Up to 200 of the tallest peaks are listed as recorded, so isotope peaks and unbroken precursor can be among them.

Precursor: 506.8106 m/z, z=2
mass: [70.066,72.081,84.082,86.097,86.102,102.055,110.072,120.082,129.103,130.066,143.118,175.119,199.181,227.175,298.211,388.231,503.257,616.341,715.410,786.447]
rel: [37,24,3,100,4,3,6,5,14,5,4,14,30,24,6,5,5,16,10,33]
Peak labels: y1 +R at 175.119, y3 +NV at 388.231, y4 +D at 503.257, y5 +I at 616.341, y6 +V at 715.410, y7 +A at 786.447, b2 +LL at 227.175, b3 +A at 298.211, a2 at 199.181, imm V at 72.081, imm L/I at 86.097
ID: LLAVIDNVR
Chance of being right: 0.99
Runners-up: none
Modified residues: none
Molecular formula: C45H81N13O13
Calculated mass: 1011.6077 Da
Precursor error: -1.0 ppm
Share of listed intensity explained: 76%
Cleavages seen: 6 of 8
Source protein: GntR family transcriptional regulator (F6W70_11030, A0AAD3ZXJ8)
Measured neutral mass: 1011.607 Da
Stretches of unproven order: N7-V8

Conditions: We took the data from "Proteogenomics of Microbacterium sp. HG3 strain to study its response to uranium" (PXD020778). This sample is of Microbacterium sp. origin. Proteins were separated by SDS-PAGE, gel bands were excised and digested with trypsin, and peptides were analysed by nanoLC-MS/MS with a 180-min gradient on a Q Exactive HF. The sample: strain: HG3. Protein digestion was performed with trypsin. Analysis was carried out on Q Exactive HF.